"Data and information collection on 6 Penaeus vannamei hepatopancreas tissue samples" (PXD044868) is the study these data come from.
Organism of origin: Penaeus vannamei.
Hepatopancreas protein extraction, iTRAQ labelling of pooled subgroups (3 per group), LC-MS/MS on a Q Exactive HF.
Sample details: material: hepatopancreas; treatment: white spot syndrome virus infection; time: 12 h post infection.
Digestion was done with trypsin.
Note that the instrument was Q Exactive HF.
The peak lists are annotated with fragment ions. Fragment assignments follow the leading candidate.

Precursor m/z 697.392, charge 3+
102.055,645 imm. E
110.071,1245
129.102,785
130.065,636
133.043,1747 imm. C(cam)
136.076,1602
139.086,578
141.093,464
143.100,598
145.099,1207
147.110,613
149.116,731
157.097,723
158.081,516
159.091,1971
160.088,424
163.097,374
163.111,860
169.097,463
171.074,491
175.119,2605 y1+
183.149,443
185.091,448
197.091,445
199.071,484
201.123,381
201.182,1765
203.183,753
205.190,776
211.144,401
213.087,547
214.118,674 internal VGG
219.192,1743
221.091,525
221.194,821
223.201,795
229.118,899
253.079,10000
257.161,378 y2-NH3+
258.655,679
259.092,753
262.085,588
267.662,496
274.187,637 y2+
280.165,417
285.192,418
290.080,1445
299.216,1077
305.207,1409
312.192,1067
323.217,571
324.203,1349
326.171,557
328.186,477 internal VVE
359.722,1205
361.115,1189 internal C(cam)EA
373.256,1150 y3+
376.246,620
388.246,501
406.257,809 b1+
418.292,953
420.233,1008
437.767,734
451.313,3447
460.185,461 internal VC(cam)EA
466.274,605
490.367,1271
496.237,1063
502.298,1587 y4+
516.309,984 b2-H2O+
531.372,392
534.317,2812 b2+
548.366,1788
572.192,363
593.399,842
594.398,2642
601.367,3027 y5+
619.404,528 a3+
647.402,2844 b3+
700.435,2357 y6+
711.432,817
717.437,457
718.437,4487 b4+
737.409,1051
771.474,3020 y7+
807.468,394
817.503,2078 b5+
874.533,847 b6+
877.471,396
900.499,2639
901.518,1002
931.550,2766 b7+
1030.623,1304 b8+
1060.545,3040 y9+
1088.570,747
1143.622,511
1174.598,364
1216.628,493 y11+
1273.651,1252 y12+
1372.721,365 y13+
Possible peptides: {"(itraq8)-TQLAVGGVC(cam)EAVVEVVR": "very strong"}
Mods: an iTRAQ 8-plex tag on the N-terminus and carbamidomethylation on C9
Elemental formula: C83[13C]7H156N25[15N]O28S
Monoisotopic mass: 2089.1508 Da
Explained intensity: 38%
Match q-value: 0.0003
Protein match: Rap1 GTPase-GDP dissociation stimulator 1-B (C7M84_016834, A0A3R7PAF4)
Residues: 263-279